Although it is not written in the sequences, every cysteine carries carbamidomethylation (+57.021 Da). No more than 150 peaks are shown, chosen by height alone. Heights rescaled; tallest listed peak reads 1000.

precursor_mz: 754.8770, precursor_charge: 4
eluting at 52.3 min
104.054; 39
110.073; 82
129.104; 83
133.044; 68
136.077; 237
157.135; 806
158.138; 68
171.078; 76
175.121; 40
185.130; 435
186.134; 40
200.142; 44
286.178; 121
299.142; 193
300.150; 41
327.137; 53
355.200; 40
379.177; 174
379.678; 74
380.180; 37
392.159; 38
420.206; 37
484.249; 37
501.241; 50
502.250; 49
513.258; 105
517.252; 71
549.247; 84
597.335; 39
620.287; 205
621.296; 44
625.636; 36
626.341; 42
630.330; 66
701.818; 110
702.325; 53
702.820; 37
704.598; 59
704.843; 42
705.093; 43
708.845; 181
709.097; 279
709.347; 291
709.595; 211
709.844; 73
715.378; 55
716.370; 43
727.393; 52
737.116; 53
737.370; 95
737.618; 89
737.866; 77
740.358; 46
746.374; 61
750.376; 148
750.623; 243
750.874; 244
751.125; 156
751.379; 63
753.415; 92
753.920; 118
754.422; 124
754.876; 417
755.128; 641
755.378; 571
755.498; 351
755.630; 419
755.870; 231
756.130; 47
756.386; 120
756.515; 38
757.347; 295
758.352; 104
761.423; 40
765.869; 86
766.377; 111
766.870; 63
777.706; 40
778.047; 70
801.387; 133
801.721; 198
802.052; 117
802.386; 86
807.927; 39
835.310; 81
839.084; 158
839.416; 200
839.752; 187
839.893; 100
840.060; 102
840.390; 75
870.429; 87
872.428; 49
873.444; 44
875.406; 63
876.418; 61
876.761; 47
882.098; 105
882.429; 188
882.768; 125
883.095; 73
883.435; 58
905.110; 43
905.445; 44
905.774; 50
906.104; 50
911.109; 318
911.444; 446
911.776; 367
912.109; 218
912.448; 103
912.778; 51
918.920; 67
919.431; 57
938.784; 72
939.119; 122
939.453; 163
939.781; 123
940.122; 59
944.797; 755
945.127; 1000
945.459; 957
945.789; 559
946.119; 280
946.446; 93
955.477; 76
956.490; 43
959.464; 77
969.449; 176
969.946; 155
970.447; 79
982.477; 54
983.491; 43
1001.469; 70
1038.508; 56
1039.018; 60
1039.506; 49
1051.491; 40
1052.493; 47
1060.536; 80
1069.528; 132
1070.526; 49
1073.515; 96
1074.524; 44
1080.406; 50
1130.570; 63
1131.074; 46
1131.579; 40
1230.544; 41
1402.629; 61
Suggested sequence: ALTSELANARDESKKTANDMIHAENMR
Estimated confidence: very high
PTMs: none
Monoisotopic mass: 3015.4502 Da
Bonds covered: 20 of 26
From protein: Moesin (MSN, P26038)
Measured neutral mass: 3015.479 Da
Stretches of unproven order: N8-A9, R10-D11, S13-K14, T16-A17, N18-D19, N25-M26
Matched peaks:
104.05	immonium M
110.07	immonium H
157.14	a2
158.14	a2 isotope
175.12	y1
185.13	b2
186.13	b2 isotope
286.18	b3
355.20	b4-H2O
379.18	y6++
379.68	y6++ isotope
380.18	y6++ 2nd isotope
420.21	y3
484.25	b5-H2O
501.24	y8++
502.25	b5
549.25	y4
597.34	b6-H2O
620.29	y5
625.64	y16+++
701.82	y12++
702.33	y12++ isotope
708.85	y25++++
709.10	y25++++ isotope
709.35	y25++++ 2nd isotope
709.60	y25++++ 3rd isotope
737.12	y26++++
737.37	y26++++ isotope
737.62	y26++++ 2nd isotope
737.87	y26++++ 3rd isotope
750.38	parent-H2O++++
750.62	parent-NH3++++
750.87	parent-NH3++++ isotope
751.13	parent-NH3++++ 2nd isotope
751.38	parent-NH3++++ 3rd isotope
754.88	parent++++
755.13	parent++++ isotope
755.38	parent++++ 2nd isotope
755.63	parent++++ 3rd isotope
757.35	y6
758.35	y6 isotope
765.87	y13++
766.38	y13++ isotope
777.71	y20+++
778.05	y20+++ isotope
801.39	y21+++
801.72	y21+++ isotope
802.05	y21+++ 2nd isotope
802.39	y21+++ 3rd isotope
807.93	b15++
839.08	y22+++
839.42	y22+++ isotope
839.75	y22+++ 2nd isotope
870.43	y7
873.44	y15++
882.10	y23+++
882.43	y23+++ isotope
882.77	y23+++ 2nd isotope
883.10	y23+++ 3rd isotope
911.11	y24+++
911.44	y24+++ isotope
911.78	y24+++ 2nd isotope
912.11	y24+++ 3rd isotope
944.80	y25+++
945.13	y25+++ isotope
945.46	y25+++ 2nd isotope
945.79	y25+++ 3rd isotope
982.48	y26+++
1001.47	y8
1073.52	y18++
1130.57	b21++
1131.07	b21++ isotope
1131.58	b21++ 2nd isotope
1230.54	y10
1402.63	y12

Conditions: This one is from Homo sapiens. Triplex SILAC-labelled cells treated with DMSO or lenalidomide; lysates digested, either anti-K-ε-GG (diGly) peptide enrichment or whole proteome; basic reversed-phase fractionation; LC-MS/MS on Q Exactive. Sample details: extract: whole proteome; method: triplex SILAC (light/medium/heavy), basic reversed-phase fractionation, Q Exactive; silac mix: light lenalidomide 1 uM, medium lenalidomide 10 uM, heavy DMSO; fraction: 03. For digestion, trypsin was used. Fragmented by HCD.